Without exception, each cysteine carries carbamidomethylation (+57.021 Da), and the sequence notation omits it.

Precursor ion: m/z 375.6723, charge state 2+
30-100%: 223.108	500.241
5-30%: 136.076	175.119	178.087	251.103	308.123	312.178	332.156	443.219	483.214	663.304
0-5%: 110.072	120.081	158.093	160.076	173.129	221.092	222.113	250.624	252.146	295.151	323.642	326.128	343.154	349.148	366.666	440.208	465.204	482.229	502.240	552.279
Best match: SYGMHR
Confidence: 98%
Modified residues: none
Formula: C31H47N11O9S
Mass error: +2.9 ppm
Share of listed intensity explained: 91%
Backbone bonds with an ion: 5 of 5
Precursor neutral mass: 749.330 Da
Residues whose order the peaks leave open: none
Annotation: [(500.241, "y4"), (223.108, "a2"), (136.076, "immonium Y"), (175.119, "y1"), (312.178, "y2"), (332.156, "y5++"), (483.214, "y4-NH3"), (443.219, "y3"), (663.304, "y5"), (251.103, "b2"), (308.123, "b3"), (250.624, "y4++"), (295.151, "y2-NH3"), (110.072, "immonium H"), (326.128, "internal-GMH"), (323.642, "y5-NH3++"), (158.093, "y1-NH3"), (482.229, "y4-H2O"), (366.666, "precursor-H2O++"), (221.092, "internal-YG")]

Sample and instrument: The sample was obtained from Homo sapiens. MS2 fragmentation method: HCD.